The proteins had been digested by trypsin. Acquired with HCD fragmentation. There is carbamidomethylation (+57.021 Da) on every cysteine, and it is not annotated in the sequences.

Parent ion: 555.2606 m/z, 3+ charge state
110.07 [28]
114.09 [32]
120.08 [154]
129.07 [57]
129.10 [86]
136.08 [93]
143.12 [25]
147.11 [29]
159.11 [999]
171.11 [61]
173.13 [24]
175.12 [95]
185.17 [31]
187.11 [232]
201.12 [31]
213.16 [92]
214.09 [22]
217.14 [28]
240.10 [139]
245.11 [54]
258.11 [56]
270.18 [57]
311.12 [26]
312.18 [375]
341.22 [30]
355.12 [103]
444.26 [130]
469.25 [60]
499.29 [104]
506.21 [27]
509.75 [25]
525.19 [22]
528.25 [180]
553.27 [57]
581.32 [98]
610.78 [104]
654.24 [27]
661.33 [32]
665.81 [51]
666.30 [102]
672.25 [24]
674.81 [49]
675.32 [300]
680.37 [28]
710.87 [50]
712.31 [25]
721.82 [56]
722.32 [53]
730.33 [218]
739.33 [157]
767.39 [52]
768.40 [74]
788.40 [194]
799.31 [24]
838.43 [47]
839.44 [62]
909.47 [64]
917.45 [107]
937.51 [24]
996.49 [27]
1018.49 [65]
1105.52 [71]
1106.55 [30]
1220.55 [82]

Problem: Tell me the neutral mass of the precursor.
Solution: Result 1662.760 Da; calc: (m/z − 1.00728) × 3.

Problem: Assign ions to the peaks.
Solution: immonium H 110.07, immonium F 120.08, a2 159.11, y1 175.12, b2 187.11, int. EQ-H2O 240.10, int. EQ 258.11, y2 312.18, y8^2+ 509.75, y4 528.25, y9^2+ 553.27, y10^2+ 610.78, y11-H2O^2+ 665.81, y11-NH3^2+ 666.30, y11^2+ 674.81, y5 675.32, y12-H2O^2+ 730.33, y12^2+ 739.33, y6 788.40, y7 917.45, y8 1018.49, y9 1105.52, y10 1220.55

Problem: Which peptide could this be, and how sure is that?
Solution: SVEQDSTELFTN[+0.9840]HR
ID confidence: very high
Runners-up: n/a

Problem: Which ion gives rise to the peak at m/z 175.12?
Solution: Ion: y1. m/z: 175.12. Corresponds to the last residue (R), charge 1+.